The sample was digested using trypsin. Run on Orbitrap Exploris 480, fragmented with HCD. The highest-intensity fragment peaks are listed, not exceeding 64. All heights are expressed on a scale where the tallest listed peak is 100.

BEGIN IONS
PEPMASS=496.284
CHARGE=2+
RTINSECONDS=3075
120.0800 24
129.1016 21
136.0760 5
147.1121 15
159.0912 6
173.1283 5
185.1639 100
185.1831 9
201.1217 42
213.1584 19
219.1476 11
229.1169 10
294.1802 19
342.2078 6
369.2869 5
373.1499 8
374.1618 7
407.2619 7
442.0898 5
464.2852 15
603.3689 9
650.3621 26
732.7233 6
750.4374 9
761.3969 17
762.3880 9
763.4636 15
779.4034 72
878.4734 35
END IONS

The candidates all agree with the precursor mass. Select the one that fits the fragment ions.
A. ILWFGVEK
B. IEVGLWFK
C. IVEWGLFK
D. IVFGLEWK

Candidate C. Count the b and y ions that match: 2 for A, 5 for B, 8 for C and 4 for D.

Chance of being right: 0.99
Interpreted peaks:
120.08,imm(F)
129.10,y1-H2O
147.11,y1
159.09,imm(W)
185.16,a2
201.12,int(VE-CO)
213.16,b2
229.12,int(VE)
294.18,y2
373.15,int(EWG)
407.26,y3
464.29,y4
650.36,y5
761.40,y6-H2O
779.40,y6
878.47,y7